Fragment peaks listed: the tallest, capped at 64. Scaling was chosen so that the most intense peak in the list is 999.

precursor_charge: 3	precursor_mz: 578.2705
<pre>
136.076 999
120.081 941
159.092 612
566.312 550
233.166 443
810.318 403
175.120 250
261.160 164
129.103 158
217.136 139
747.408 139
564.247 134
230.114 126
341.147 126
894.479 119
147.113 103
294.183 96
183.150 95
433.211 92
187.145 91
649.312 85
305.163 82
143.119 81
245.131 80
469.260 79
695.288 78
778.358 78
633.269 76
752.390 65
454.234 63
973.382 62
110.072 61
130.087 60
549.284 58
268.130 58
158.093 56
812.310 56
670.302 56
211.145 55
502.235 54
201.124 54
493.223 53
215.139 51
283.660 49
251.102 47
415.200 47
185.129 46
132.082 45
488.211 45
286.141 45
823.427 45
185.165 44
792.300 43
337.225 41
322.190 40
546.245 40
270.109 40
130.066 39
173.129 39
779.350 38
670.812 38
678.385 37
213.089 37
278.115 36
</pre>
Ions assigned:
175.120,y1
322.190,y2
469.260,y3
566.312,y4
283.660,y4(2+)
752.390,y5
823.427,y6
245.131,b2
502.235,b4
633.269,b5
158.093,y1-NH3
305.163,y2-NH3
549.284,y4-NH3
217.136,a2
278.115,int(YN)
120.081,imm F
136.076,imm Y
159.092,imm W
Top hit: MLQEMYNAWPFFR
Probability: 0.99
Modifications: none | Molecular formula: C82H113N19O19S2 | Share of listed intensity explained: 52% | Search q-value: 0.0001 | Observed mass: 1731.790 Da | Stretches of unproven order: M1-L2, Q3-E4, Y6-N7

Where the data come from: The proteins underwent trypsin digestion. Fragmentation used: HCD.